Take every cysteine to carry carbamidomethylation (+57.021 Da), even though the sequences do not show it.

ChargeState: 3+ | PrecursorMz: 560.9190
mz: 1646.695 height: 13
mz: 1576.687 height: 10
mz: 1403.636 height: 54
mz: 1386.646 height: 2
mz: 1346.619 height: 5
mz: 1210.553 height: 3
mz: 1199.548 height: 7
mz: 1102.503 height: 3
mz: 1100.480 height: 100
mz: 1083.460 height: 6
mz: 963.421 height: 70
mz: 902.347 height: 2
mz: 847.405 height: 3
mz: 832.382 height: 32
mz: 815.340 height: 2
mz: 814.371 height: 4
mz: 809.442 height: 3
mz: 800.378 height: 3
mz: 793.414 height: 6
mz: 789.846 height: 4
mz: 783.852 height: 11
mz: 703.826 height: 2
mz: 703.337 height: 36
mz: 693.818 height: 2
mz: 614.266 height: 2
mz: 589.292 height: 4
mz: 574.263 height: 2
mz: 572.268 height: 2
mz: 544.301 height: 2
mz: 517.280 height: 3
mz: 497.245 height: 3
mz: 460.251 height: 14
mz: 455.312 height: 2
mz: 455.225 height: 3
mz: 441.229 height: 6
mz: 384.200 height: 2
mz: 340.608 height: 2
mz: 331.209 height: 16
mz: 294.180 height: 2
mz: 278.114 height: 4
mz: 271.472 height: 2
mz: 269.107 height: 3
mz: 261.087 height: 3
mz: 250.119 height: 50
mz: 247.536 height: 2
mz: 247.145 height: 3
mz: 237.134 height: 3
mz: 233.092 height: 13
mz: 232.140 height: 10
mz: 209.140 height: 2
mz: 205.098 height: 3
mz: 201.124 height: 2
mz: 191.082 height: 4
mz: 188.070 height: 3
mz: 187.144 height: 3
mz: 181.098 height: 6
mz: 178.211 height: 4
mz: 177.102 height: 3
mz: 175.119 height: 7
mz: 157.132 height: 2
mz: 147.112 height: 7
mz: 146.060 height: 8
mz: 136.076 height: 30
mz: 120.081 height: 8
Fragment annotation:
1100.480,y9
963.421,y8
1403.636,y12
250.119,a2
703.337,y6
832.382,y7
136.076,imm(Y)
331.209,y3
460.251,y4
783.852,y13^2
232.140,y2
120.081,imm(F)
175.119,y1
1199.548,y10
1083.460,y9-NH3
1346.619,y11
278.114,b2
814.371,y7-H2O
589.292,y5
261.087,b2-NH3
269.107,int HM
237.134,int VH
177.102,int GF-CO
205.098,int GF
247.145,int FV
384.200,int FVH
209.140,int VH-CO
572.268,y5-NH3
First choice: NYGFVHMENEEVGR [0.99]
Molecular formula: C72H105N21O24S | Precursor error: -0.6 ppm | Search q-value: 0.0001 | Protein: RNA-binding protein lark isoform X1 (LOC113503671, A0A7E5WLF9) | Position in protein: 41-54 | Protein's organism: Trichoplusia ni | Neutral mass: 1679.735 Da

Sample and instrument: Species listed for the study: Spodoptera frugiperda and Trichoplusia ni. Sample details: strain: High Five; material: cells; extract: tryptic peptides, high pH reversed-phase prefractionated; method: MaxQuant Andromeda peak list, HCD FTMS. Proteins were digested with trypsin. These are deconvoluted peaks, so an ion of higher charge, the precursor included, can appear at its 1+ m/z.